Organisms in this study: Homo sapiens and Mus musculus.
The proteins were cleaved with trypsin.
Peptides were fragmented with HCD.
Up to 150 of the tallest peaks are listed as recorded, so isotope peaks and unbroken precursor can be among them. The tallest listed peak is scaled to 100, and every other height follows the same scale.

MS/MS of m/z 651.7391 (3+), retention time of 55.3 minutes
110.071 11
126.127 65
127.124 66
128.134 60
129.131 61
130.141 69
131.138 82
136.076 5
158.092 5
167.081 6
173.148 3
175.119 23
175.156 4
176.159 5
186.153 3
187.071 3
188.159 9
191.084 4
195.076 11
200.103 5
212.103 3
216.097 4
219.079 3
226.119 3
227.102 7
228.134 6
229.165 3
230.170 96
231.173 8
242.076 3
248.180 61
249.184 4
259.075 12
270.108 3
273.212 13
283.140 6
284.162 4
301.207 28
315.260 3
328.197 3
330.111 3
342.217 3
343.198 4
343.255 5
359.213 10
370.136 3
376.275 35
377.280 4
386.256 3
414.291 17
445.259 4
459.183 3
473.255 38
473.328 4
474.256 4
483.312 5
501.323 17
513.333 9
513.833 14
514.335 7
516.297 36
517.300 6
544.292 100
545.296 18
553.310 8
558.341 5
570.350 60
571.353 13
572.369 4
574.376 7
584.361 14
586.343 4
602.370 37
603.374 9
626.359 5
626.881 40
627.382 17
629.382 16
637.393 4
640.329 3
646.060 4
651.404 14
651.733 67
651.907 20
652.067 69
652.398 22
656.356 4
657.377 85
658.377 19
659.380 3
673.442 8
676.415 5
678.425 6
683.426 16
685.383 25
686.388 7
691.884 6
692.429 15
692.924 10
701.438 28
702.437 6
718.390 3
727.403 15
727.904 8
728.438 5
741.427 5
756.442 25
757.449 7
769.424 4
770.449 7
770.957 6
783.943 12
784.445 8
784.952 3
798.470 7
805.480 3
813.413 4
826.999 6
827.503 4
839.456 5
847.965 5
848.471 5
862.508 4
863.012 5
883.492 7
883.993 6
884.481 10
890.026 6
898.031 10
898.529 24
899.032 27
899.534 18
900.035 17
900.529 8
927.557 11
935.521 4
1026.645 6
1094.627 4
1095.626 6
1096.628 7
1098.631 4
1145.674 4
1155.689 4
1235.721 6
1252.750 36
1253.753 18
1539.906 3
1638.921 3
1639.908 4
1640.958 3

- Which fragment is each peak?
  y(1) +R at 175.119, y(7) at 1026.645, y(7)^2+ at 513.833, y(8) +E at 1155.689, y(9) +P at 1252.750, y(9)^2+ at 626.881, y(10)^2+ +V at 676.415, y(12) +ST at 1539.906, y(12)^2+ at 770.449, y(13)^2+ +L at 826.999, b(1) +[TMT6plex]-A at 301.207, b(2) +L at 414.291, b(3) +S at 501.323, b(4) +T at 602.370, b(5) +V at 701.438, b(9)^2+ at 692.429, y(1)-NH3 at 158.092, y(3)-NH3 at 328.197, y(5)-NH3 at 553.310, y(9)-NH3 at 1235.721, b(3)-H2O at 483.312, b(4)-H2O at 584.361, b(5)-H2O at 683.426, a(1) at 273.212, a(3) at 473.328, a(4) at 574.376, a(5) at 673.442, prec-NH3^3+ at 646.060, prec^3+ at 651.733, int. PQG at 283.140, intact tag at 230.170, reporter at 126.127, reporter at 127.124, reporter at 128.134, reporter at 129.131, reporter at 130.141, reporter at 131.138, intact tag isotope at 231.173, y(7)^2+ isotope at 514.335, b(4) isotope at 603.374, y(9)^2+ isotope at 627.382, prec^3+ isotope at 652.067, prec^3+ 2nd isotope at 652.398, b(9)^2+ isotope at 692.924, b(5) isotope at 702.437, y(12)^2+ isotope at 770.957, y(13)^2+ isotope at 827.503, y(9) isotope at 1253.753

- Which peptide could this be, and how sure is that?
  1. [TMT6plex]-ALSTVPEVK[TMT6plex]PQGLR 90%

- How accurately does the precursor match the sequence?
  Against the calculated m/z of 651.7348, the error is +6.7 ppm.